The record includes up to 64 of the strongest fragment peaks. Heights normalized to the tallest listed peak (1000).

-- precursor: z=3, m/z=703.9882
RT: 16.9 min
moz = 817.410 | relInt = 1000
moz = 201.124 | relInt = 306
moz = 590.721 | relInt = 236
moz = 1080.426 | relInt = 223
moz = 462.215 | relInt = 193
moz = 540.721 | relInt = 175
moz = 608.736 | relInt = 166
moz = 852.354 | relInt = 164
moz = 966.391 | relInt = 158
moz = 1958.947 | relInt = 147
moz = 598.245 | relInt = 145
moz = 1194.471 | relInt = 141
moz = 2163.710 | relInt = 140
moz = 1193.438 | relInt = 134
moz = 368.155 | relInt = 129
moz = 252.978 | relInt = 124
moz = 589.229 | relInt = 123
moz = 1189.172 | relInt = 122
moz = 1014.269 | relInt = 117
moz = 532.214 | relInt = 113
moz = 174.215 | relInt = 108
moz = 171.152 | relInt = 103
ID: DIQHNDENNNVINQGEEK (confidence 0.90)
Mass error: +3.3 ppm
Intensity explained: 61%
Measured neutral mass: 2108.943 Da
Identified fragments:
* 201.124 = a2
* 462.215 = y4
* 532.214 = b9-NH3 2+
* 540.721 = b9 2+
* 589.229 = b10-NH3 2+
* 817.410 = y7
* 852.354 = b7
* 966.391 = b8
* 1080.426 = b9
* 1194.471 = b10

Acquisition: Experimental condition: organism: Plasmodium falciparum; strain: NF54; extract: streptavidin pull-down of biotinylated proteins; method: nanoLC-MS/MS Orbitrap Exploris 480 DDA positive mode. The sample was digested using trypsin. Fragment ions were generated by HCD.